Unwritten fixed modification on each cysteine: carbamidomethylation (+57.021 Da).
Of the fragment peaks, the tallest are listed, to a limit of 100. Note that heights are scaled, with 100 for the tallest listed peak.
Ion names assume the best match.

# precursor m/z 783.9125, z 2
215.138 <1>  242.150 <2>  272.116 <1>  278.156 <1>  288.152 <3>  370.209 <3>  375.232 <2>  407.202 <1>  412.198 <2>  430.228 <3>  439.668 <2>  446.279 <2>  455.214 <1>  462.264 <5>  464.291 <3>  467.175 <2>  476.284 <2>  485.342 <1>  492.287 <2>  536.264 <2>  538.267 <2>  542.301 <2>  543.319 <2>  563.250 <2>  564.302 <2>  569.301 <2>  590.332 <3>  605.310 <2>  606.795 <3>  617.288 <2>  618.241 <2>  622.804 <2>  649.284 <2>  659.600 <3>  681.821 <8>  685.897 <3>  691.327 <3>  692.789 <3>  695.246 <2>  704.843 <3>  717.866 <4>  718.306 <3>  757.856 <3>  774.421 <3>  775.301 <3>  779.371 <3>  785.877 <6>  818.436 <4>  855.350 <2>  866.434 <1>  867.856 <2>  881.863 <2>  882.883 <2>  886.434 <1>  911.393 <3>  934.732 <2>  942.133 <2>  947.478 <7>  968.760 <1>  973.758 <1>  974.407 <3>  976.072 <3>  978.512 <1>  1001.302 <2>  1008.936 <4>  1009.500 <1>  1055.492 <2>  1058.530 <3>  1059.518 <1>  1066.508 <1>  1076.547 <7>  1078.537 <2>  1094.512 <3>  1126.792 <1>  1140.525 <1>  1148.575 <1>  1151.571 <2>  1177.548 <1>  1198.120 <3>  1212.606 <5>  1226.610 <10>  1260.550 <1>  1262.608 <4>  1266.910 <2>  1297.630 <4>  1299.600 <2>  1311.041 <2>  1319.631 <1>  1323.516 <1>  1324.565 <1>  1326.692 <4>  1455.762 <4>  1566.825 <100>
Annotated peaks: 375.232: y3, 462.264: y4, 590.332: y5, 818.436: y7, 947.478: y8, 538.267: y9++, 1212.606: y10, 606.795: y10++, 242.150: b2, 492.287: b4, 1058.530: y9-NH3, 1262.608: b11-NH3, 1566.825: parent
ID: IQIHQEEVQSSLR (probable, 90%)
Formula: C66H111N21O23
Monoisotopic mass: 1565.8162 Da
Mass error: -3.6 ppm
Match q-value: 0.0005
From protein: Nesprin-1 (SYNE1, Q8NF91)
Position in protein: 4927-4939
Protein's organism: Homo sapiens

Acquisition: The sample originates from Homo sapiens. Tissue ground in liquid nitrogen, lysed in Triton X-100 buffer with protease inhibitors, acetone precipitated, trypsin digested, reduced and alkylated, desalted on Strata X SPE; Khib peptide enrichment for the modification analysis; timsTOF Pro LC-MS/MS. Digest: trypsin. Spectra from timsTOF Pro. Charge deconvolution was applied to those fragments whose charge was readable.